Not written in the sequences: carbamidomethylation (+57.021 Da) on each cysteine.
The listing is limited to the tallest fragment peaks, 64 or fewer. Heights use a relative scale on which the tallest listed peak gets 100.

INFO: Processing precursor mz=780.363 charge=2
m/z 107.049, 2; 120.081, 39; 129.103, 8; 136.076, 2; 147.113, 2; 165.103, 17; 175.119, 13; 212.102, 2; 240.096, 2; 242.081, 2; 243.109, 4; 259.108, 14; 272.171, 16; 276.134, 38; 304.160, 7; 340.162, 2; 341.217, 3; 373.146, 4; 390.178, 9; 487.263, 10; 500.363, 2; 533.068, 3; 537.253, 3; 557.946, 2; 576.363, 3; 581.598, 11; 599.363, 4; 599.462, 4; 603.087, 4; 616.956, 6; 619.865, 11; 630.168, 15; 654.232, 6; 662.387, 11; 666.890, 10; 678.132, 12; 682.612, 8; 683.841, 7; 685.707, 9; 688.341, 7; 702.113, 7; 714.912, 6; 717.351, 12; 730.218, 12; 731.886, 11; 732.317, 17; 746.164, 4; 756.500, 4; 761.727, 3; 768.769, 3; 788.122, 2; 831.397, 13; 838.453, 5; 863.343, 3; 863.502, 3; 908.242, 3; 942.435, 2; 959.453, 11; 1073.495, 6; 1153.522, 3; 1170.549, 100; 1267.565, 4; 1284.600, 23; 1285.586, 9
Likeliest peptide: FQNPNQNTESQPR, probability 0.99
Mods: none
Elemental formula: C64H98N22O24
Share of listed intensity explained: 55%
Cleavages seen: 9 of 12
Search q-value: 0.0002
Protein match: Amino acid transporter, putative (Tb09.211.1760, Q38DX8)
Residues: 26-38
Protein's organism: Trypanosoma brucei
Marked peaks: 1170.55 = y10+ | 120.08 = Imm-F | 276.13 = b2+ | 1284.60 = y11+ | 272.17 = y2+ | 259.11 = b2-NH3+ | 831.40 = y7+ | 175.12 = y1+ | 717.35 = y6+ | 959.45 = y8+ | 487.26 = y4+ | 390.18 = b3+ | 1073.50 = y9+ | 243.11 = internal QN | 1267.57 = y11-NH3+ | 373.15 = b3-NH3+ | 537.25 = y9++ | 1153.52 = y10-NH3+ | 212.10 = internal NP | 942.44 = y8-NH3+ | 340.16 = internal QNP

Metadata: Sample: Trypanosoma brucei. Experimental condition: material: cells; time: bloodstream form. The digestion used trypsin. For these measurements the instrument was Q Exactive. Peaks come from MaxQuant's processed lists, in which most multiply charged fragments are given as 1+.